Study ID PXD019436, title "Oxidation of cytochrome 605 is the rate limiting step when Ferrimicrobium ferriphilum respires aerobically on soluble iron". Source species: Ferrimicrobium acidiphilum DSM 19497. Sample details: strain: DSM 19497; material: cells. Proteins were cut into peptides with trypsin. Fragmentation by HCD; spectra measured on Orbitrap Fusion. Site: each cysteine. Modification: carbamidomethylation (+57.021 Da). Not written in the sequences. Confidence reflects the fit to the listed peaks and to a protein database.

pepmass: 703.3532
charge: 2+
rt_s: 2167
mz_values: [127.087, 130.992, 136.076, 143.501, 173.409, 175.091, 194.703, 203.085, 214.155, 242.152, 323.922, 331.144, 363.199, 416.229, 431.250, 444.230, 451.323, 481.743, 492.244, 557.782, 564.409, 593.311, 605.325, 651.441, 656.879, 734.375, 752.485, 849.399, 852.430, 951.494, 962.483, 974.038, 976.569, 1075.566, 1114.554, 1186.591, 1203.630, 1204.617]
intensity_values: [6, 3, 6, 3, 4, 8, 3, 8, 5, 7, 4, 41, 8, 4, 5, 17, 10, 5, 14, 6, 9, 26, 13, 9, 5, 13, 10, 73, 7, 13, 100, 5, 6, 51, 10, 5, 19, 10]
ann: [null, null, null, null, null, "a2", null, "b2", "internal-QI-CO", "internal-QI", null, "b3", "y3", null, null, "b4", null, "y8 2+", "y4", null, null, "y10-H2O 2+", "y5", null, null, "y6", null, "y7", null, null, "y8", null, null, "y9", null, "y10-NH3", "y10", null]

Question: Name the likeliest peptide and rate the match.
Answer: {"AMQIIDELESTR": "99%"}

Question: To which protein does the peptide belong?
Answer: Anthranilate synthase component 1 (trpE, A0A0D8FUL2), residues 410 to 421.

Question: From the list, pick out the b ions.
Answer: b2, b3 and b4.

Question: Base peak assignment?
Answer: The identity of the m/z 962.483 peak is y8: the last 8 residues (IDELESTR), charge 1+.

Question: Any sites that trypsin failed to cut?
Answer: Missed sites: 0.